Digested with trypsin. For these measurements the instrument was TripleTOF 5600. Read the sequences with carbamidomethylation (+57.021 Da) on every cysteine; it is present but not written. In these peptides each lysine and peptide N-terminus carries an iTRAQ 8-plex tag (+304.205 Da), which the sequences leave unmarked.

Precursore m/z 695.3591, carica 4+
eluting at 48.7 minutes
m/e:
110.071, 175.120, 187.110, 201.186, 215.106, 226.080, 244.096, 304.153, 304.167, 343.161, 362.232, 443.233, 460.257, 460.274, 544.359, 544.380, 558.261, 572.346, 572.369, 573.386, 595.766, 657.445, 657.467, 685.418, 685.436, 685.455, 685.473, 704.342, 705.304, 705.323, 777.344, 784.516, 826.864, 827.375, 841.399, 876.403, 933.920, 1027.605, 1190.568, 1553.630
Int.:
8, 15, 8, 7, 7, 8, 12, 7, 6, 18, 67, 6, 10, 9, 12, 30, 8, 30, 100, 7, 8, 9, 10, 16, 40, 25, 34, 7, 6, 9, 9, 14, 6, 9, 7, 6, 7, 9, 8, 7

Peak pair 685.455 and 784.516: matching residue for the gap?
Gap of 99.061 observed, consistent with residue mass 99.068 for valine (V).

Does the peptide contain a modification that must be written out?
Modifications to report: none.

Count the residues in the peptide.
21 residues in total.

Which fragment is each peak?
| m/z | ion |
|---|---|
| 175.120 | y1+ |
| 304.167 | y2+ |
| 460.257 | y3+ |
| 595.766 | y9++ |
| 777.344 | y12++ |
| 826.864 | y13++ |
| 876.403 | y14++ |
| 933.920 | y15++ |
| 362.232 | b1+ |
| 572.369 | b3+ |
| 685.455 | b4+ |
| 784.516 | b5+ |
| 1027.605 | b7+ |
| 443.233 | y3-NH3+ |
| 558.261 | y4-NH3+ |
| 704.342 | y5-H2O+ |
| 705.323 | y5-NH3+ |
| 841.399 | y6-H2O+ |
| 544.380 | a3+ |
| 343.161 | int. VQD |
| 110.071 | imm(H) |

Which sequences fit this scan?
1) GPLLVQDVVFTDEMAHFDRER, 0.99

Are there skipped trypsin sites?
The sequence shows 1: after R19.

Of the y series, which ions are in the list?
y1, y2, y3, y9, y12, y13, y14 and y15.

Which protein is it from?
Catalase (CAT, P00432, Bos taurus), residues 48 to 68 (other genes whose proteins hold it: 1).

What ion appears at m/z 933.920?
m/z 933.920, ion y15++, the last 15 residues (DVVFTDEMAHFDRER), charge 2+.